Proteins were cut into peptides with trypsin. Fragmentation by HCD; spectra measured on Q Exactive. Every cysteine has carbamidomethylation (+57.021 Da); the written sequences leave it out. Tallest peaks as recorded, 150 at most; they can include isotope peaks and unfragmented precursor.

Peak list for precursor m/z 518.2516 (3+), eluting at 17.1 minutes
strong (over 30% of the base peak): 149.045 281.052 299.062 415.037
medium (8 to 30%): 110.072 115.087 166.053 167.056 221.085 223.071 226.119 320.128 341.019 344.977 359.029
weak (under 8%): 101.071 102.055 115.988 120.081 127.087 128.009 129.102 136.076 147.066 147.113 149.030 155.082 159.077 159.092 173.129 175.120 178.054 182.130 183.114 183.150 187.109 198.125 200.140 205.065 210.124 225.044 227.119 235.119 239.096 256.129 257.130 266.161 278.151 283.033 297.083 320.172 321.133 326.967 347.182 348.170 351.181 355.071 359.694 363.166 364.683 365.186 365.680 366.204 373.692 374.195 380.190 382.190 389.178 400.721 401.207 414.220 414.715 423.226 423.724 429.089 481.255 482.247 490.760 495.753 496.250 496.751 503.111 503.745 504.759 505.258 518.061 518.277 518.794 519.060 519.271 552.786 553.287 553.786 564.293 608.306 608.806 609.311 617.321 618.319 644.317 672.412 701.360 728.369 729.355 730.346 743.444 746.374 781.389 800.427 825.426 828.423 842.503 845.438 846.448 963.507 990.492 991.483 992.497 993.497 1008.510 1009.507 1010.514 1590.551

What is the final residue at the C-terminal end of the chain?
M, that is, methionine.

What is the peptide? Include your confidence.
QVHPFHVYPQPGM(ox) 0.99

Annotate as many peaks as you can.
y1 = 166.053, y2 = 223.071, y3 = 320.128, b6 = 746.374, b6 2+ = 373.692, b7 = 845.438, b7 2+ = 423.226, b8 = 1008.510, b8 2+ = 504.759, b9 2+ = 553.287, b10 2+ = 617.321, y1-CH4SO = 102.055, y2-CH4SO = 159.077, y2-H2O = 205.065, y3-CH4SO = 256.129, b2-H2O = 210.124, b3-H2O = 347.182, b3-NH3 = 348.170, b6-H2O = 728.369, b6-NH3 = 729.355, b6-H2O 2+ = 364.683, b7-NH3 = 828.423, b7-H2O 2+ = 414.220, b7-NH3 2+ = 414.715, b8-H2O = 990.492, b8-NH3 = 991.483, b8-H2O 2+ = 495.753, b10-H2O 2+ = 608.306, b10-NH3 2+ = 608.806, a1 = 101.071, a2 = 200.140, int HPF = 382.190, int VHPF = 481.255, int PFHVY = 644.317, immonium H = 110.072, immonium F = 120.081, immonium Y = 136.076, y3-CH4SO M+1 = 257.130, y3 M+1 = 321.133, b6 2+ M+1 = 374.195, b7 2+ M+1 = 423.724, b8-H2O 2+ M+1 = 496.250, b8-H2O 2+ M+2 = 496.751, b8 2+ M+1 = 505.258, b9 2+ M+1 = 553.786, b10-NH3 2+ M+1 = 609.311, b7 M+1 = 846.448, b8 M+1 = 1009.507, b8 M+2 = 1010.514

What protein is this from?
BAG family molecular chaperone regulator 3 (BAG3, O95817), residues 107 to 119.

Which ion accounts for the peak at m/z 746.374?
m/z: 746.374 | Ion: b6 | Description: the first 6 residues (QVHPFH), charge 1+

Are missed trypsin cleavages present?
None were missed.

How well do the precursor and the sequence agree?
We calculate m/z 518.2504, so the error is +2.4 ppm.